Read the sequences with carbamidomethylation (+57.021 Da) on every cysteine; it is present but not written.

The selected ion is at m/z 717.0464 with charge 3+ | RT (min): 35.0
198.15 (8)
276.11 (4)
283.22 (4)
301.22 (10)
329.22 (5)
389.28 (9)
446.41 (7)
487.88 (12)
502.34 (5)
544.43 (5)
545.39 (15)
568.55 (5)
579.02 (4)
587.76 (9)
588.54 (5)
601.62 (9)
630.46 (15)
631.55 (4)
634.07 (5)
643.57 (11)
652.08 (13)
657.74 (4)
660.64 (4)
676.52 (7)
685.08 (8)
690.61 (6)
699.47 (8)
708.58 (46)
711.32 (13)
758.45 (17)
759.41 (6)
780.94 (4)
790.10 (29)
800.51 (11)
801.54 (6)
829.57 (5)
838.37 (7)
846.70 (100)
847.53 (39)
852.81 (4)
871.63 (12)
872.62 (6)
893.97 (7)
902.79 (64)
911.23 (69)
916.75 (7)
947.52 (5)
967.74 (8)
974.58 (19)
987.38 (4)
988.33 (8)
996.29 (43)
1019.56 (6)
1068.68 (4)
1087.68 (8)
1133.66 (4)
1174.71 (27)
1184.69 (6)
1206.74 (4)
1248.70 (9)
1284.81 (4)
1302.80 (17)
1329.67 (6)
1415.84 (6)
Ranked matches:
* GTGLQNYLQSLKEGDVTVAR, secure, 99%
Calculated mass: 2148.1175 Da
Matched intensity: 68%
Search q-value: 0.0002
Fragment matches:
  846.70 y8 or y15^2
  911.23 y16^2
  902.79 b17^2
  708.58 y13^2
  996.29 y18^2
  790.10 y14^2
  1174.71 y11
  974.58 y9
  1302.80 y12
  545.39 y5
  652.08 y12^2
  711.32 parent-H2O^3
  487.88 y9^2
  643.57 b12-H2O^2 or y12-NH3^2
  301.22 a4
  587.76 y11^2
  988.33 b19^2
  699.47 y7-H2O or y13-H2O^2
  198.15 b3-H2O
  967.74 y17^2
  1087.68 y10
  446.41 y4
  1415.84 y13
  947.52 a9
  329.22 b4
  544.43 y10^2
  1284.81 y12-H2O
  579.02 y11-H2O^2

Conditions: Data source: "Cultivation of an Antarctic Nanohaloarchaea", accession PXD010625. Protease: trypsin. Spectra were acquired on Orbitrap Fusion Lumos. Expect fragment mass errors of up to 0.5 m/z.